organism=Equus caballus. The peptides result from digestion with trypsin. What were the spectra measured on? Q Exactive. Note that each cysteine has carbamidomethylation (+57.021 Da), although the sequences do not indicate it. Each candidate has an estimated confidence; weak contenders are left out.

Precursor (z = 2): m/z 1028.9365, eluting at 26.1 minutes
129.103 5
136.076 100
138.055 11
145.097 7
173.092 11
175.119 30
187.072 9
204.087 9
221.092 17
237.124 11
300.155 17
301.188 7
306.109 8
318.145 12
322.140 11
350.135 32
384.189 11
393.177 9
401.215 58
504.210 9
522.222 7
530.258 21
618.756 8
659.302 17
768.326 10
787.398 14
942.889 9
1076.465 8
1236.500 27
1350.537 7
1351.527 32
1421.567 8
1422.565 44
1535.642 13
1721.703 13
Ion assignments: 175.119 (y1 +R), 401.215 (y3 +PE), 530.258 (y4 +E), 659.302 (y5 +Q(deam)), 787.398 (y6 +K), 1076.465 (y8 +CE), 1236.500 (y9 +C), 618.756 (y9++), 1351.527 (y10 +D), 1422.565 (y11 +A), 1535.642 (y12 +L), 768.326 (y12++), 1721.703 (y14 +GE), 942.889 (y15++ +Y), 173.092 (b2 +AT), 393.177 (b4 +YG), 522.222 (b5 +E), 384.189 (y3-NH3), 318.145 (b3-H2O), 504.210 (b5-H2O), 145.097 (a2), 187.072 (internal GE), 221.092 (internal YG), 300.155 (internal GEL), 322.140 (internal TYG), 350.135 (internal YGE), 136.076 (imm(Y))
Interpretation: ATYGELADCCEKQ(deam)EPER (prob. 0.99)
Modifications: deamidation on Q13; Chemical formula: C83H129N23O34S2; Theoretical neutral mass: 2055.8514 Da; Bonds covered: 13 of 16; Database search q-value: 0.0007; Protein: Albumin (ALB, P35747); Residues: 106-122; Residues whose order the peaks leave open: A1-T2, C10-E11, P15-E16